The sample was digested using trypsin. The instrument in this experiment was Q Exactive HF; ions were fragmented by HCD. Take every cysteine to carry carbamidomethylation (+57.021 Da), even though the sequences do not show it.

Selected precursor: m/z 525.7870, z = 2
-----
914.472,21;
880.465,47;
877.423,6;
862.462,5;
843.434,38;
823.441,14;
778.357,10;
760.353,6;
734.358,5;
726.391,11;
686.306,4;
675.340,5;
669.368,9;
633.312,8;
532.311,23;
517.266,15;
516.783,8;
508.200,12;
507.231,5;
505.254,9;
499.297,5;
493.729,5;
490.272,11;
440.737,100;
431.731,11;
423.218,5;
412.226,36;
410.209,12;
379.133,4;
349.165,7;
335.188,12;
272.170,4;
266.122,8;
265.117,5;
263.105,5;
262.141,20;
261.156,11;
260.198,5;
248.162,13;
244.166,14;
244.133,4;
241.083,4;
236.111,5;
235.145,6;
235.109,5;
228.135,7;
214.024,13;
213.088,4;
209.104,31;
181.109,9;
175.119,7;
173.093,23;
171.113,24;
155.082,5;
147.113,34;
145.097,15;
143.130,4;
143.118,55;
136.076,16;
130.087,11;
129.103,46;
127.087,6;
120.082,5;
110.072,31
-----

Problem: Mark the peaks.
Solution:
110.072	H immonium
127.087	internal GP-CO
129.103	y_1-H2O
130.087	y_1-NH3
143.118	a_2
147.113	y_1
155.082	internal GP
171.113	b_2
228.135	b_3
248.162	y_2
335.188	y_6++
349.165	internal GPGH
412.226	y_8++
431.731	y_9-H2O++
440.737	y_9++
490.272	y_10++
516.783	precursor-H2O++
532.311	y_5
669.368	y_6
726.391	y_7
823.441	y_8
862.462	y_9-H2O
880.465	y_9

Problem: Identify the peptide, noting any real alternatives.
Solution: AVGPGHGVQTK
Confidence: confident